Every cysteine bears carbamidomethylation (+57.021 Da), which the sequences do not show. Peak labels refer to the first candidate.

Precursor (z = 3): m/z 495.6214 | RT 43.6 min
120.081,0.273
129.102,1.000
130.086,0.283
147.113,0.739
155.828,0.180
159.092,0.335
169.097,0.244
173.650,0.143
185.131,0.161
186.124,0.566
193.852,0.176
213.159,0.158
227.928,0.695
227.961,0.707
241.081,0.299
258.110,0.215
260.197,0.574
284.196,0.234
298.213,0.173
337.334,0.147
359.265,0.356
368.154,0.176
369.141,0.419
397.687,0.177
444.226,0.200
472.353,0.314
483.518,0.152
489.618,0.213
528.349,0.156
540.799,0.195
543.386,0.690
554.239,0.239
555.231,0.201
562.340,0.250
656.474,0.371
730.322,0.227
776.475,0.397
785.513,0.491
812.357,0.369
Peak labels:
y1-H2O	129.102
y1-NH3	130.086
y1	147.113
Imm-W	159.092
int. IA	185.131
int. LV	213.159
b2-NH3	241.081
b2	258.110
y2	260.197
int. ALV	284.196
int. IAL	298.213
y3	359.265
b3-H2O	368.154
b3-NH3	369.141
int. WKE	444.226
y4	472.353
precursor-H2O+++	489.618
y5	543.386
b4-H2O	554.239
b4-NH3	555.231
y6	656.474
y7	785.513
b6-NH3	812.357
Likeliest peptide: QEQWKEIALVIK, probability 99%
Mass error: +1.7 ppm | Explained intensity: 64% | Cleavages seen: 8 of 11 | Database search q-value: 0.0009 | Protein match: Aspartate aminotransferase (Got2, G5AW57) | Protein positions: 223-234 | Measured neutral mass: 1483.842 Da

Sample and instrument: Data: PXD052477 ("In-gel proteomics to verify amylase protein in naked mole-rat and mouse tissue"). Species listed for the study: Mus musculus and Heterocephalus glaber. Recorded for this sample: extract: in-gel tryptic digest. Digestion: trypsin. Spectra were acquired by HCD fragmentation; the instrument was Orbitrap Exploris 480.